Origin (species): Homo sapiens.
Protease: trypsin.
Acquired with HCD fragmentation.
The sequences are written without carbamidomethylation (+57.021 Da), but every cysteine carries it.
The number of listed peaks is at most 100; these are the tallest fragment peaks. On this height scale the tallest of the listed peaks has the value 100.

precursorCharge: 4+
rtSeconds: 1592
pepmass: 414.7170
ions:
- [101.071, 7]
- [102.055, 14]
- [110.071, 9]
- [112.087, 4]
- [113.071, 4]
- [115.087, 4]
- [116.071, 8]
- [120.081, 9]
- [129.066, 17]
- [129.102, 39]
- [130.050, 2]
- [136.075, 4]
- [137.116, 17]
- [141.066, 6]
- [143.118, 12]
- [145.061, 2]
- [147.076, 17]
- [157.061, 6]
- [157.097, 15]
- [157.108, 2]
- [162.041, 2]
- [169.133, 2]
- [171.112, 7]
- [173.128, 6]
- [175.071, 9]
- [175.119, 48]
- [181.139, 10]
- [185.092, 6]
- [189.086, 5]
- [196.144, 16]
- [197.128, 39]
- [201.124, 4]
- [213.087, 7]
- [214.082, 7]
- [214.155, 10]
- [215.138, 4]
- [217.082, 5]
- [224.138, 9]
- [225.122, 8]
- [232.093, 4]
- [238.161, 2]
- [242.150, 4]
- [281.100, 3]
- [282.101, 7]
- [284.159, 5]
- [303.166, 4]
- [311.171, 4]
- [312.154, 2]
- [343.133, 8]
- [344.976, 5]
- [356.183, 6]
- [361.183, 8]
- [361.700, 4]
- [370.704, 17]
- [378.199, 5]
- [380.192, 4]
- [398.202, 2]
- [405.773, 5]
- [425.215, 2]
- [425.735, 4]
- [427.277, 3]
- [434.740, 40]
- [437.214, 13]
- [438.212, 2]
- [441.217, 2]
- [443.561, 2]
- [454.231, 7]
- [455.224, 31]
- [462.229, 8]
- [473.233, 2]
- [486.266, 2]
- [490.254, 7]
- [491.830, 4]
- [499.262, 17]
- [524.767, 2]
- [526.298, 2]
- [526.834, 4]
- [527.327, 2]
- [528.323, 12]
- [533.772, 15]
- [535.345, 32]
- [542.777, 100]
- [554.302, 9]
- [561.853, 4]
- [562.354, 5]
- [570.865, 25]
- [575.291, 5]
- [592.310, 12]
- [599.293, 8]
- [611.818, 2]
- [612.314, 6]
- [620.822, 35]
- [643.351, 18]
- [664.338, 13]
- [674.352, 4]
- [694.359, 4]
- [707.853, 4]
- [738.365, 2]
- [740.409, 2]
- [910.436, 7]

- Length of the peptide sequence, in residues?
  Residue count: 15.

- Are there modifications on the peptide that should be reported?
  None to report.

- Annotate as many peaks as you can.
  y1 175.119, y3 361.183, y4 462.229, y5 599.293, y6++ 378.199, y7++ 434.740, y8++ 499.262, y9++ 542.777, y10++ 592.310, y11++ 620.822, y12++ 664.338, y13++ 707.853, b2 242.150, b5 473.233, y1-H2O 157.108, y6-NH3 738.365, y7-H2O++ 425.735, y8-H2O++ 490.254, y9-H2O++ 533.772, y11-H2O++ 611.818, y11-NH3++ 612.314, b2-H2O 224.138, b2-NH3 225.122, b3-H2O 311.171, b3-NH3 312.154, b4-H2O 398.202, b5-H2O 455.224, a1 101.071, a2 214.155, internal GV-CO 129.102, internal SG 145.061, internal SS-CO 147.076, internal SS-H2O 157.061, internal GV 157.097, internal LS-CO 173.128, internal SS 175.071, internal SE-CO 189.086, internal LS 201.124, internal SSG-H2O 214.082, internal SE 217.082, internal SSG 232.093, internal SEIR 486.266, imm. E 102.055, imm. H 110.071, imm. R-NH3 112.087

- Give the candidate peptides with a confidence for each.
  QLSSGVSEIRHTADR
Certainty: 99%

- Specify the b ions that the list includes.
  b2 and b5.

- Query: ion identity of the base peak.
  m/z 542.777, ion y9++, the last 9 residues (SEIRHTADR), charge 2+.